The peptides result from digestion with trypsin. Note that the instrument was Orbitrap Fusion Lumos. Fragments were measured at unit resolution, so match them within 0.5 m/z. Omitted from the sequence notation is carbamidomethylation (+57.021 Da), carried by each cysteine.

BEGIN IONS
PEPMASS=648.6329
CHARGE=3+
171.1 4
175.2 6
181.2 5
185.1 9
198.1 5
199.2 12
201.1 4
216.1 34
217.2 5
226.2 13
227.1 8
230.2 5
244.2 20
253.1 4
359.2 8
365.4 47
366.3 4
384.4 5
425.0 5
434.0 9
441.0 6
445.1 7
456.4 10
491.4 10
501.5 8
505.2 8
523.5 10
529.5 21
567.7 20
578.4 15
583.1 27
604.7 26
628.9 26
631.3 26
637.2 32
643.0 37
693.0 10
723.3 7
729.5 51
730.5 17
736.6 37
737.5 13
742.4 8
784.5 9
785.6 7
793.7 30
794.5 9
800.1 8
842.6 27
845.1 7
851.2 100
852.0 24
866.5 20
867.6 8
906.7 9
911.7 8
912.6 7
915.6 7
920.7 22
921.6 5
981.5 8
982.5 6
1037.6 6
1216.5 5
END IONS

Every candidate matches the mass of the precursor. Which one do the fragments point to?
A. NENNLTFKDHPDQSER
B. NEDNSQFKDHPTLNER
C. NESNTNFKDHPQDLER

NEDNSQFKDHPTLNER, option B.

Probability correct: 0.99
Peak labels: 175.2 y1, 216.1 a2, 226.2 b2-H2O, 244.2 b2, 359.2 b3, 365.4 y6^2, 434.0 y7^2, 491.4 y8^2 or y12^3, 529.5 y13^3, 628.9 y10^2, 643.0 p-H2O^3, 693.0 y11^2, 729.5 y6, 730.5 y6+i, 736.6 y12^2, 784.5 y13-H2O^2, 793.7 y13^2, 851.2 y14^2, 866.5 y7, 867.6 y7+i, 906.7 y15-H2O^2, 915.6 y15^2, 981.5 y8, 982.5 y8+i